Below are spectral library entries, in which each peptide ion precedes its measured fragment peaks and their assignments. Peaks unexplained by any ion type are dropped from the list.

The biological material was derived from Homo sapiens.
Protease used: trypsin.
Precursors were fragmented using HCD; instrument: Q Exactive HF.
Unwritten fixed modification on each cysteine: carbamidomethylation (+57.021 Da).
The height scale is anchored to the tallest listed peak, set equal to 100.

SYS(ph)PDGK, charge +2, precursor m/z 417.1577
746.277:1% y6
648.300:11% y6-H3PO4
583.213:15% y5
565.202:5% y5-H2O
532.205:1% b5-H3PO4
485.236:39% y5-H3PO4
398.204:3% y4-H2O
380.086:2% S(ph)PD internal
373.642:5% y6²⁺
368.169:6% prec-H3PO4²⁺
331.069:1% YS(ph) internal
324.653:10% y6-H3PO4²⁺
320.124:5% b3-H3PO4
319.161:7% y3
270.109:1% PDG internal
251.103:22% b2
243.122:7% y5-H3PO4²⁺
233.092:2% b2-H2O
223.108:100% a2
213.087:2% PD internal
204.135:28% y2
187.108:1% y2-NH3
186.124:3% y2-H2O
147.113:3% y1
136.076:21% Imm-Y
130.087:2% y1-NH3
129.103:8% y1-H2O
Certainty: 0.99

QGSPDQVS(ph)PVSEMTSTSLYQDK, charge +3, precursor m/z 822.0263
1389.623:34% y12
1371.608:11% y12-H2O
1302.589:13% y11
1291.523:11% b12
1173.546:34% y10
1075.445:10% b10
1058.420:9% b10-NH3
1057.434:7% b10-H2O
1042.506:100% y9
977.471:12% b10-H3PO4
941.459:79% y8
854.426:50% y7
827.888:11% y15-H3PO4²⁺
781.349:26% b8-H3PO4
753.379:48% y6
712.328:38% b7
695.297:22% b7-NH3
694.315:13% b7-H2O
666.347:29% y5
613.260:8% b6
596.232:12% b6-NH3
595.247:10% b6-H2O
553.263:61% y4
468.172:6% b5-NH3
390.199:29% y3
373.172:9% y3-NH3
372.188:11% y3-H2O
364.127:19% VS(ph)P internal
348.123:9% SEM internal
341.146:17% PDQ internal
292.129:9% YQ internal
284.161:10% PVS internal
273.120:15% b3
266.150:15% PVS-H2O internal
262.140:28% y2
255.109:7% b3-H2O
233.096:7% MT internal
217.082:24% SE internal
215.085:7% MT-H2O internal
213.087:10% PD internal
201.124:8% SL internal
199.072:12% SE-H2O internal
197.129:7% PV internal
189.087:15% TS internal
186.088:8% b2
171.077:14% TS-H2O internal
169.134:18% PV-CO internal
147.113:9% y1
136.076:7% Imm-Y
129.103:9% y1-H2O
Certainty: 0.99